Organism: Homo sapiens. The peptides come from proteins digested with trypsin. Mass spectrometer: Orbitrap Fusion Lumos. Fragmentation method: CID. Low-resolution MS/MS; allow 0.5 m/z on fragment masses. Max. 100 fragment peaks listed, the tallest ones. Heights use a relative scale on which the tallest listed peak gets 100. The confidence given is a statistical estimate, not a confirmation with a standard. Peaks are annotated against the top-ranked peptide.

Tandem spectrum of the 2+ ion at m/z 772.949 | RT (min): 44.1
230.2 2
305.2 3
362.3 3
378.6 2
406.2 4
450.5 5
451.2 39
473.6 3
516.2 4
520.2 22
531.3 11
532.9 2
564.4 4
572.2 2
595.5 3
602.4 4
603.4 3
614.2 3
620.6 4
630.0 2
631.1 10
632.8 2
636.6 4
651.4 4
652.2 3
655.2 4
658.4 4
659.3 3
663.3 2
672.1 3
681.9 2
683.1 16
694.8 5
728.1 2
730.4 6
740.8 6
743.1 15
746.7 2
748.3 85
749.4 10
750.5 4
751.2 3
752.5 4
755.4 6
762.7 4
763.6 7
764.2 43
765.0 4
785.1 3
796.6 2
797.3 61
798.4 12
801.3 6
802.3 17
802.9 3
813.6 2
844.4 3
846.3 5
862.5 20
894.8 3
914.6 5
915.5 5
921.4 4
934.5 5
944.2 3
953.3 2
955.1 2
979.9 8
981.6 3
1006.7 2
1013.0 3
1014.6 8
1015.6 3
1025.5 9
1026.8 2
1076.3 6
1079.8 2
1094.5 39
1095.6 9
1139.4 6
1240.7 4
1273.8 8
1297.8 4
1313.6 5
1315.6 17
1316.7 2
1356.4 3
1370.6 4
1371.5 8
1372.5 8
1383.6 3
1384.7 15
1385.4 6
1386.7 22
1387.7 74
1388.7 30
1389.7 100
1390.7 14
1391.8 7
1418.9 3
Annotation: 451.2 [y1 +K[TMTpro]], 564.4 [y2 +L], 651.4 [y3 +S], 748.3 [y4 +P], 862.5 [y5 +N], 1025.5 [y6 +Y], 406.2 [b1 +[TMTpro]-T], 520.2 [b2 +N], 683.1 [b3 +Y], 797.3 [b4 +N], 1094.5 [b7 +PSL], 730.4 [y4-H2O], 844.4 [y5-H2O], 655.2 [a3], 764.2 [p-H2O²⁺], 749.4 [y4 isotope], 798.4 [b4 isotope], 1095.6 [b7 isotope]
Possible identities:
1. [TMTpro]-TNYNPSLK[TMTpro] (almost certain, 99%)
Modified residues: a TMTpro tag on the N-terminus and a TMTpro tag on K8
Formula: C57[13C]14H115N13[15N]4O20
Intensity explained: 39%
Bond coverage: 7 of 7
Order not fixed by the main ion series: none